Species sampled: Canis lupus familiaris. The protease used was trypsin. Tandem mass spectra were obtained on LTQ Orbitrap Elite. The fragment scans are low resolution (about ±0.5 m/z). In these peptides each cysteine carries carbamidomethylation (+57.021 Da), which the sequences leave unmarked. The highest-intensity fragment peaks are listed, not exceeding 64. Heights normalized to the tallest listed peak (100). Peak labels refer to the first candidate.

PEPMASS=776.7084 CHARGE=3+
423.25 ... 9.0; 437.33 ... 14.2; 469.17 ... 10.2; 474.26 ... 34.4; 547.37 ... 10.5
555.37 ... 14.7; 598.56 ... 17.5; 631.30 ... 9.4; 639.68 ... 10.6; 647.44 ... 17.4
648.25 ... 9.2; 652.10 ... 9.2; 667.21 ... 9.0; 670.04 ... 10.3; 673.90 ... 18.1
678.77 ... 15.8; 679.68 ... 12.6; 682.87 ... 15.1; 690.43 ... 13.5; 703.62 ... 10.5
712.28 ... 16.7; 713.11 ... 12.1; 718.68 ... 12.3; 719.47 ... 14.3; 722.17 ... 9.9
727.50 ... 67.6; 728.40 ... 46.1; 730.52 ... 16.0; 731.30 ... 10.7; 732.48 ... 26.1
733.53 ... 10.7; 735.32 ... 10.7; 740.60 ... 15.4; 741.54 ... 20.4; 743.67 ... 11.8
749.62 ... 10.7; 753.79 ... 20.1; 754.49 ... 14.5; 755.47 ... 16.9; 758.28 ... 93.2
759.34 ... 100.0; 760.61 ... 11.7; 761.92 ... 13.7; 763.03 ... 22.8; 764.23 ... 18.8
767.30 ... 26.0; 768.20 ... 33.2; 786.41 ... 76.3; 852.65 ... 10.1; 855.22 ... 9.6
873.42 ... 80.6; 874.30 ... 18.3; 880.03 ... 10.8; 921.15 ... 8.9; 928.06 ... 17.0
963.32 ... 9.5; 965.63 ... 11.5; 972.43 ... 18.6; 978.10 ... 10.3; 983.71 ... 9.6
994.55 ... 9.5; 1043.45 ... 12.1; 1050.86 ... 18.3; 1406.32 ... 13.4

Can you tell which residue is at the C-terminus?
Arginine, R.

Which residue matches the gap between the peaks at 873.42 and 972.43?
They sit 99.01 apart, and that matches valine (V) (residue mass 99.07).

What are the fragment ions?
474.26 [y4+], 786.41 [y7+], 873.42 [y8+], 437.33 [y8++], 972.43 [y9+], 667.21 [y12++], 965.63 [y17++], 1043.45 [y18++], 555.37 [b9++], 678.77 [b11++], 928.06 [b16++], 735.32 [b6-NH3+], 719.47 [b12-H2O++], 763.03 [b13-H2O++], 874.30 [y8+ isotope]

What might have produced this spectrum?
ELRPQQDQNSCVSPSQPTTR
Posterior probability: 99%
Next best: nothing close

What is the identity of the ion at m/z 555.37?
m/z 555.37 is labelled b9++, which refers to the first 9 residues (ELRPQQDQN), charge 2+.

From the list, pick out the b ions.
b9, b11 and b16.

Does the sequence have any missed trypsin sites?
Missed cleavages: none.